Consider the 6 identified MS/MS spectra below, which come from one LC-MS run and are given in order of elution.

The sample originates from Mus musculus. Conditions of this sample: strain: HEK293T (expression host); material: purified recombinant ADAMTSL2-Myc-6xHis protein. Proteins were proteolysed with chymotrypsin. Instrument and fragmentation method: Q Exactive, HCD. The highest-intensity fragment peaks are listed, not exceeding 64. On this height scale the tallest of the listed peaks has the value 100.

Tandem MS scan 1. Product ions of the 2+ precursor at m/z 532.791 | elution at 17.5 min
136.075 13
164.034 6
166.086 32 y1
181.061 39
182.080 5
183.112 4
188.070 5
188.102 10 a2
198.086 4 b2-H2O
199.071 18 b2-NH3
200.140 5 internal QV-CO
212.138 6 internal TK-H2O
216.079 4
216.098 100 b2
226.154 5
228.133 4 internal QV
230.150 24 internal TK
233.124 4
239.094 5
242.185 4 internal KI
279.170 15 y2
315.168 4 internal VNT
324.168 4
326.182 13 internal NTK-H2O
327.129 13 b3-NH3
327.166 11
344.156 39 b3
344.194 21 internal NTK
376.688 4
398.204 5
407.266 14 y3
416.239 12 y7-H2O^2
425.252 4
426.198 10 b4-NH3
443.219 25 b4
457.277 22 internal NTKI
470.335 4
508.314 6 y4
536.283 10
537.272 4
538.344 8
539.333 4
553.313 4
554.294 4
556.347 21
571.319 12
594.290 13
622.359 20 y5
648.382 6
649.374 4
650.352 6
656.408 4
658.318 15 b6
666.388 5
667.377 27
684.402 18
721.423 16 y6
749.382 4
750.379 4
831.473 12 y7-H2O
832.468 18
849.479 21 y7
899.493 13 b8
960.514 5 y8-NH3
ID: SQQVNTKIF, probability 99%
Chemical formula: C47H77N13O15
Protein: Alpha-2-macroglobulin (A2M, Q7SIH1)
Organism: Bos taurus

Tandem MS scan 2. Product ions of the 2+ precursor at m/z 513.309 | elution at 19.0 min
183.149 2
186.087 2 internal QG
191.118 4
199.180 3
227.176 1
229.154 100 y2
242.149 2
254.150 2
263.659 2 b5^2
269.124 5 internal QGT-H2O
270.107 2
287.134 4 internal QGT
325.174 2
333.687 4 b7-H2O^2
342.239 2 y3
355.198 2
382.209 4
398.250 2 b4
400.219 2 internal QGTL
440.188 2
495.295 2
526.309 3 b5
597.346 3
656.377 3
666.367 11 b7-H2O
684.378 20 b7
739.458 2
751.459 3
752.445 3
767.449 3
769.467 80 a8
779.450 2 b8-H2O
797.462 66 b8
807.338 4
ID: GLRAQGTLPL, probability 90%
Chemical formula: C45H80N14O13
Protein: Isoform TAC of Ectodysplasin-A (Eda, O54693-5)
Organism: Mus musculus

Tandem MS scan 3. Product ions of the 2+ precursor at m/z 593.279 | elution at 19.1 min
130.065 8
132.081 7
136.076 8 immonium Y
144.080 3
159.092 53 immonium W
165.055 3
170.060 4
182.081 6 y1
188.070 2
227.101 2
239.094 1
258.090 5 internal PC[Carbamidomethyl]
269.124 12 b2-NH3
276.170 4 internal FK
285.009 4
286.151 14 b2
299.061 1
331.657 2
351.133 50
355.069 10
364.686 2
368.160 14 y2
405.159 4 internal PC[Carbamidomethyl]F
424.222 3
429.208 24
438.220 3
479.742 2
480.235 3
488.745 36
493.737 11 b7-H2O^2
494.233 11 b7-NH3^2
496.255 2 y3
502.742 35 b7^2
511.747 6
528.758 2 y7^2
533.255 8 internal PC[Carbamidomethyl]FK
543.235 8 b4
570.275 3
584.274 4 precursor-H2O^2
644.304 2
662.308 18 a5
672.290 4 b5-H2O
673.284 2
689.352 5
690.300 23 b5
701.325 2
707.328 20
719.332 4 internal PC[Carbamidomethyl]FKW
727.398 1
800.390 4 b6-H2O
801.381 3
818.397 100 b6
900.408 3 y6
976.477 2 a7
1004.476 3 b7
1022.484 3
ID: ERPC[Carbamidomethyl]FKWY, probability 99%
Chemical formula: C56H76N14O13S
Protein: ADAMTS-like protein 2 (Adamtsl2, Q7TSK7)
Organism: Mus musculus

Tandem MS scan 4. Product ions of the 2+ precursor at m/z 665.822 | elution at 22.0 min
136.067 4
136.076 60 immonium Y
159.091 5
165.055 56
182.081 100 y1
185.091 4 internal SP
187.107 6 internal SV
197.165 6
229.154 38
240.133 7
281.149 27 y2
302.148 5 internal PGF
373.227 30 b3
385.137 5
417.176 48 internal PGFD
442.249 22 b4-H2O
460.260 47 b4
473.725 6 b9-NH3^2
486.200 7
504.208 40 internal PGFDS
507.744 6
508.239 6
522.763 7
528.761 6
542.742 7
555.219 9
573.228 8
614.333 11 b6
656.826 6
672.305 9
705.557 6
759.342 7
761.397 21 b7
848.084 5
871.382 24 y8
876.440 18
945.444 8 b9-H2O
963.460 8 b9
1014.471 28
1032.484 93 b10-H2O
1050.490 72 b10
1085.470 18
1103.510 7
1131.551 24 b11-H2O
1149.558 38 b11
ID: KMLSPGFDSSVY, probability 99%
Chemical formula: C60H91N13O19S
Protein: ADAMTS-like protein 2 (Adamtsl2, Q7TSK7)
Organism: Mus musculus

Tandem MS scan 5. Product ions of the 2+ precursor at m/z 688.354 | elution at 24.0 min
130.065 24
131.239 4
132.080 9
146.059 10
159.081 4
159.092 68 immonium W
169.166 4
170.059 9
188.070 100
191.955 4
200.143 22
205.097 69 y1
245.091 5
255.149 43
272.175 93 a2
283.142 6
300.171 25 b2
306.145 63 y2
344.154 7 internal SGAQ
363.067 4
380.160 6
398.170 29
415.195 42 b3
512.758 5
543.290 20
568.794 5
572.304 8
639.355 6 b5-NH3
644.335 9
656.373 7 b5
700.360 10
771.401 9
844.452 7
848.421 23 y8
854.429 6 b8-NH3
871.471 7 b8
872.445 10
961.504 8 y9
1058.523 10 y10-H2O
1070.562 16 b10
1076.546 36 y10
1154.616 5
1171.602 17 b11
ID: WLDLKSGAQATW, probability 99%
Chemical formula: C64H94N16O18
Protein: Hemopexin (Hpx, Q91X72)
Organism: Mus musculus

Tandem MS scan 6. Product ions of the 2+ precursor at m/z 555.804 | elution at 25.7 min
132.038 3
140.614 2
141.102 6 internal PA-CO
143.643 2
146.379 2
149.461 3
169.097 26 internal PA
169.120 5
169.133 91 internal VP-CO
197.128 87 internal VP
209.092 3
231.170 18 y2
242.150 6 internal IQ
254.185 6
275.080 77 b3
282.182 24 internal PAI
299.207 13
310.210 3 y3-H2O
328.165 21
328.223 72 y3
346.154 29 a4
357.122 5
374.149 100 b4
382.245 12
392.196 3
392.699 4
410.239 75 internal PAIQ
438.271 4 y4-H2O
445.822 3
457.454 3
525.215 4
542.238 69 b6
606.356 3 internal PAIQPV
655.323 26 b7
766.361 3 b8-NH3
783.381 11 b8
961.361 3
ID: GC[Carbamidomethyl]GVPAIQPVL, probability 98%
Chemical formula: C49H83N13O14S
Protein: Chymotrypsinogen B (Ctrb1, Q9CR35)
Organism: Mus musculus